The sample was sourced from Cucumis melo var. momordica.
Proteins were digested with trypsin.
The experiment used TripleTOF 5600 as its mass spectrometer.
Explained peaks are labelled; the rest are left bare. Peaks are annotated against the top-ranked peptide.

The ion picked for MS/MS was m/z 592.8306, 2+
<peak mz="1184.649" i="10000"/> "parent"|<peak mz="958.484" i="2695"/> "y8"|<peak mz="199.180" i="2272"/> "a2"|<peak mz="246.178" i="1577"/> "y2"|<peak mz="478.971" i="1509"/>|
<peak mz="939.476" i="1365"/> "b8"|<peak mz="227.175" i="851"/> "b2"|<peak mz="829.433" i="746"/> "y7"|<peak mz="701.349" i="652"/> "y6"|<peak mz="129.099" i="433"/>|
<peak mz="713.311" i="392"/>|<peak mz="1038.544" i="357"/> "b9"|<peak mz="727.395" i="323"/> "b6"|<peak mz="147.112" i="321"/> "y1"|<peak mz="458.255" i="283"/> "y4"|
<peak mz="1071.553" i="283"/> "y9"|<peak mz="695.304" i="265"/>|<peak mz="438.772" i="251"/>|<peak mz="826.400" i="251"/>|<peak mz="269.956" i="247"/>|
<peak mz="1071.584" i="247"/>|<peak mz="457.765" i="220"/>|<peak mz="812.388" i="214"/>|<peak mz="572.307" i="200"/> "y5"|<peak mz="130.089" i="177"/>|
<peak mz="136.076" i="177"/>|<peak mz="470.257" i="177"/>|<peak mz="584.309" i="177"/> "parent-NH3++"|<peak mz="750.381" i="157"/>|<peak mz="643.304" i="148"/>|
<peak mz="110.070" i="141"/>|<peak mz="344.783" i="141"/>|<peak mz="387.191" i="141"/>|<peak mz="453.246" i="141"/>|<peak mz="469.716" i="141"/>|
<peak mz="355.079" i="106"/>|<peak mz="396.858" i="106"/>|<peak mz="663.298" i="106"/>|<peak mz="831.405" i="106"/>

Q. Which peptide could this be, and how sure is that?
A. IIEKENPDVK, almost certain, 99%